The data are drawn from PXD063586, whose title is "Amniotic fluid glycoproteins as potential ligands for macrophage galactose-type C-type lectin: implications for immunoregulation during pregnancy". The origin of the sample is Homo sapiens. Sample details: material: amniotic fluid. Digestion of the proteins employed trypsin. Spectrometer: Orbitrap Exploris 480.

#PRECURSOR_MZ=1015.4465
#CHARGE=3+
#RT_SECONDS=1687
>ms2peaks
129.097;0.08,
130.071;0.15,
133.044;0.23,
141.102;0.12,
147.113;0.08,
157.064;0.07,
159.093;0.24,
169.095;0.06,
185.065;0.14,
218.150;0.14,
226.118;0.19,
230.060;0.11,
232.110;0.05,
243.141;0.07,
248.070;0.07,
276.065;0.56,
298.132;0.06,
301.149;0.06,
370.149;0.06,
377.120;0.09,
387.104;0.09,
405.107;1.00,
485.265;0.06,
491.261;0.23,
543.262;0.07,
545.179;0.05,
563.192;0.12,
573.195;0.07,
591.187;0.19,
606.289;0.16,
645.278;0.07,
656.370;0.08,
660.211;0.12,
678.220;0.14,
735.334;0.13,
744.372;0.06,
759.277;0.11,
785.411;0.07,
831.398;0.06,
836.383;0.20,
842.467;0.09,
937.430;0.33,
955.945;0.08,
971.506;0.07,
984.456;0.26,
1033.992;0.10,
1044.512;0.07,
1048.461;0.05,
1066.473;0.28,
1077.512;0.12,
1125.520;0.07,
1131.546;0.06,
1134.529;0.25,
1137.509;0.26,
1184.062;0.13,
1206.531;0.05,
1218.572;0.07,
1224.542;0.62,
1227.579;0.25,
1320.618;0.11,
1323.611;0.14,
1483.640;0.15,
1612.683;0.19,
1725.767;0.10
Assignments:
- y1, 147.113
- y2, 218.150
- y4, 491.261
- y5, 606.289
- y6, 735.334
- y7, 836.383
- y8, 937.430
- y9, 1066.473
- y10, 1137.509
- y11, 1224.542
- y12, 1323.611
- y13, 1483.640
- y14, 1612.683
- y15, 1725.767
- y16 2+, 955.945
- y17 2+, 984.456
- y18 2+, 1033.992
- y19 2+, 1077.512
- y20 2+, 1134.529
- y21 2+, 1184.062
- y22 2+, 1227.579
- y23 2+, 1320.618
- b2, 276.065
- b3, 405.107
- b4, 591.187
- b5, 678.220
- y9-H2O, 1048.461
- y11-H2O, 1206.531
- y20-H2O 2+, 1125.520
- y22-H2O 2+, 1218.572
- b5-H2O, 660.211
- b6-H2O, 759.277
- a1, 133.044
- a2, 248.070
- a4, 563.192
- int(SVN), 301.149
- W immonium, 159.093
Potential peptides:
1) C(cam)DEWSVNSVGK(cam)IEC(cam)VSAETTEDC(cam)IAK, probability 0.90
Modified residues: carbamidomethylation on C1, carbamidomethylation on K11, carbamidomethylation on C14 and carbamidomethylation on C23; Elemental formula: C124H198N34O49S3; Calculated mass: 3043.3209 Da; Matched intensity: 77%; Bond coverage: 23 of 25; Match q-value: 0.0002; Precursor neutral mass: 3043.318 Da